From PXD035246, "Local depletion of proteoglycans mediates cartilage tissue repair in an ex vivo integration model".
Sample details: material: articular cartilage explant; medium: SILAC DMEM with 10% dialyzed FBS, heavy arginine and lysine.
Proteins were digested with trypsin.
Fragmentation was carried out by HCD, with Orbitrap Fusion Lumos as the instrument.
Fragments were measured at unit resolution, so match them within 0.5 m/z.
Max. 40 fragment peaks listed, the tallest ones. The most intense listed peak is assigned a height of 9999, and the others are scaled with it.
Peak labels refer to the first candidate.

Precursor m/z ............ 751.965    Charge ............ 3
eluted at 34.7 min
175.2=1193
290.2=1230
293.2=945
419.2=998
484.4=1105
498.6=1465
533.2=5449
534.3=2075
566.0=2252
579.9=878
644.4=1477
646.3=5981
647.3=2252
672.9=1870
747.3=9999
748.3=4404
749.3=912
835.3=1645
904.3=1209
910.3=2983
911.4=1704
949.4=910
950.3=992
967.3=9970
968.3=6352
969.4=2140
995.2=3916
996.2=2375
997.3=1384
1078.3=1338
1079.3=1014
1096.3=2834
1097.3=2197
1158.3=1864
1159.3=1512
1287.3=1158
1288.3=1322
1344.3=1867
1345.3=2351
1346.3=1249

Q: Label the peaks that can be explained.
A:
y(6)	747.3
y(8)	967.3
y(8) 13C	968.3
y(5)	646.3
y(4)	533.2
y(6) 13C	748.3
b(8)	995.2
y(7)	910.3
y(9)	1096.3
b(8) 13C	996.2
y(5) 13C	647.3
y(9) 13C	1097.3
y(4) 13C	534.3
b(11)++	672.9
b(11)	1344.3
b(9)	1158.3
y(7) 13C	911.4
b(7)	835.3
b(9) 13C	1159.3
b(10)++	644.4
y(2)	290.2
b(10)	1287.3
y(8)++	484.4
y(3)	419.2
y(8)-NH3	950.3
y(8)-H2O	949.4
b(9)++	579.9

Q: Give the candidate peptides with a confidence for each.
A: TGSYHC(cam)EC(cam)YEGYTLNEDR
Match probability: 0.99

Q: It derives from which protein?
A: Matrilin-3 (A0A8D1X8N0), residues 354 to 371; it is shared, with other genes numbering 13.